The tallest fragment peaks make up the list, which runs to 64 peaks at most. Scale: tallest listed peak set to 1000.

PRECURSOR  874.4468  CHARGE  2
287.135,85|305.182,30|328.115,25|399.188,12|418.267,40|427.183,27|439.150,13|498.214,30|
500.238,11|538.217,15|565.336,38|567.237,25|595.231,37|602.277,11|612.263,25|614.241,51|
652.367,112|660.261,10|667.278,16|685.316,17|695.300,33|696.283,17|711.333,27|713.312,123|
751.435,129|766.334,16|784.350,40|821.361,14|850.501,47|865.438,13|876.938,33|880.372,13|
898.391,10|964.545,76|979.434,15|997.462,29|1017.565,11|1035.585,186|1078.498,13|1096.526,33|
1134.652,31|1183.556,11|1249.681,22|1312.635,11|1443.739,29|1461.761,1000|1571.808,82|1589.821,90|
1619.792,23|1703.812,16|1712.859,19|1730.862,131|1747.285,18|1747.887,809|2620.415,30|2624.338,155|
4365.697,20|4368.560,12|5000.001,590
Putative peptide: TGQPDDVANVVSFLASK
Estimated probability: 99%
Mods: none
Elemental formula: C76H122N20O27
Calculated mass: 1746.8788 Da
Error: +0.1 ppm
Backbone bonds with an ion: 12 of 16
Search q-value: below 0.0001
Precursor neutral mass: 1746.879 Da
Peak identities: b3 287.135, y3 305.182, int. PDD 328.115, y4 418.267, int. PDDV 427.183, y5 565.336, int. PDDVAN 612.263, b6 614.241, y6 652.367, a7 685.316, b7-H2O 695.300, b7-NH3 696.283, b7 713.312, y7 751.435, b8-H2O 766.334, b8 784.350, y8 850.501, precursor-H2O++ 865.438, b9-H2O 880.372, b9 898.391, y9 964.545, b10 997.462, y10-H2O 1017.565, y10 1035.585, b11 1096.526, y11 1134.652, b12 1183.556, y12 1249.681, y14 1461.761, y15-H2O 1571.808, y15 1589.821, precursor 1747.887

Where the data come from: Sample organism: Adineta vaga. The proteins were cleaved with trypsin. Spectra were acquired on timsTOF Pro.